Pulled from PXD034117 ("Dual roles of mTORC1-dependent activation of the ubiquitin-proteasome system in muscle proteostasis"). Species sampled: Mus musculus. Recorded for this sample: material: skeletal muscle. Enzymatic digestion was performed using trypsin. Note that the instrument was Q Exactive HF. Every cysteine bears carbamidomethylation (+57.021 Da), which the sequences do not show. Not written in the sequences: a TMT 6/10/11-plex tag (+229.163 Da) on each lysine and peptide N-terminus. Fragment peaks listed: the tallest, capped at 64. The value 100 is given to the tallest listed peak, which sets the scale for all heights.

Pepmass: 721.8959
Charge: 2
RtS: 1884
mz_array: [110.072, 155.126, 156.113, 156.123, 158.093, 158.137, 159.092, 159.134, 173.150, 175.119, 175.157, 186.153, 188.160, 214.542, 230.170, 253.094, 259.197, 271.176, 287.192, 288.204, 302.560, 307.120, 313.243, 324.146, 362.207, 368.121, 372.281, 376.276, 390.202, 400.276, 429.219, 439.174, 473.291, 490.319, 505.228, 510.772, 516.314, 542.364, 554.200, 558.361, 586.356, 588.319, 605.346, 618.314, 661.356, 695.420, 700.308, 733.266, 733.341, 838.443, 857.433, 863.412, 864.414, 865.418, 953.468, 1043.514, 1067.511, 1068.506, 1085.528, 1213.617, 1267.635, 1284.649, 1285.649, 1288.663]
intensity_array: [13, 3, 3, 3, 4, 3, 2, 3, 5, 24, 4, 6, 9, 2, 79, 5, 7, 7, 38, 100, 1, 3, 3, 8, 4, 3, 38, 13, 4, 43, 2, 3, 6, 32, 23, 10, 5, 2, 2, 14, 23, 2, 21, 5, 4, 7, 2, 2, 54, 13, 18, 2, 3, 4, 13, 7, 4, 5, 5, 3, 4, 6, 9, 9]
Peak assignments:
110.072: immonium H
159.092: immonium W
230.170: whole tag
253.094: int(HN[Deamidated])
259.197: a1
287.192: b1
324.146: int(WH)
362.207: b4^2+
368.121: int(HN[Deamidated]D)
372.281: a2
376.276: y1
400.276: b2
429.219: y5^2+
439.174: int(WHN[Deamidated])
473.291: y2-17
490.319: y2
554.200: int(WHN[Deamidated]D)
558.361: a3
586.356: b3
588.319: y3-17
605.346: y3
838.443: b5
857.433: y5
953.468: b6
1043.514: y6
1067.511: b7
1068.506: b7 M+1
Interpretation: GIWHN[Deamidated]DNK
ID confidence: 0.99
Calculated monoisotopic mass: 1441.7720 Da
Mass error: +3.7 ppm
Share of listed intensity explained: 55%
Backbone bonds with an ion: 7 of 7
Measured neutral mass: 1441.777 Da